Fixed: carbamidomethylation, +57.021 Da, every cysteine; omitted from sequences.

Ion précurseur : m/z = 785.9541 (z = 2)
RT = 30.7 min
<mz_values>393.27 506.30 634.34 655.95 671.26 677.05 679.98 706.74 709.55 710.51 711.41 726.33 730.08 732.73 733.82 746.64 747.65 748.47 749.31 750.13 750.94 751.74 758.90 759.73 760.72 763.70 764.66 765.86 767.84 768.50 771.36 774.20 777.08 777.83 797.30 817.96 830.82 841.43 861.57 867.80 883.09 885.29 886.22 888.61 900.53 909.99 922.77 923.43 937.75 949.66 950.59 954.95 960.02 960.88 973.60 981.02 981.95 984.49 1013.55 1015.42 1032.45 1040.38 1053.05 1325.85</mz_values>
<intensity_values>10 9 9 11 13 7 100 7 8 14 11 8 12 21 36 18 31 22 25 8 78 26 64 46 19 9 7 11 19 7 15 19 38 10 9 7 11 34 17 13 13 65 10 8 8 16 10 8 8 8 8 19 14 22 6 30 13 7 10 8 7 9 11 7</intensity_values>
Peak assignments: 506.30 [y4] | 634.34 [y6] | 861.57 [y8] | 679.98 [y13 2+] | 710.51 [b7] | 937.75 [b9] | 1325.85 [b13] | 393.27 [y3 or b4-H2O] | 777.08 [prec-H2O 2+]
Possible sequences:
- VIPTTVVINGALM(ox)AR | 0.99
Mods: oxidation on M13
Chemical formula: C69H123N19O20S
Explained intensity: 18%
Protein match: DUF1667 domain-containing protein (B2M23_13980, A0A0U3FDK3)
Protein positions: 49-63
Taxon: Eubacterium limosum

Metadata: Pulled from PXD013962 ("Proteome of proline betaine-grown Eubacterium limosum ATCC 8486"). Taxonomy: Eubacterium limosum. Sample conditions: strain: ATCC 8486; material: cells; medium: defined medium with 50 mM proline betaine; treatment: growth substrate proline betaine. Peptides were generated by digestion with trypsin. The spectra were recorded on Orbitrap Fusion. Fragment masses are of low resolution, good to about 0.5 m/z.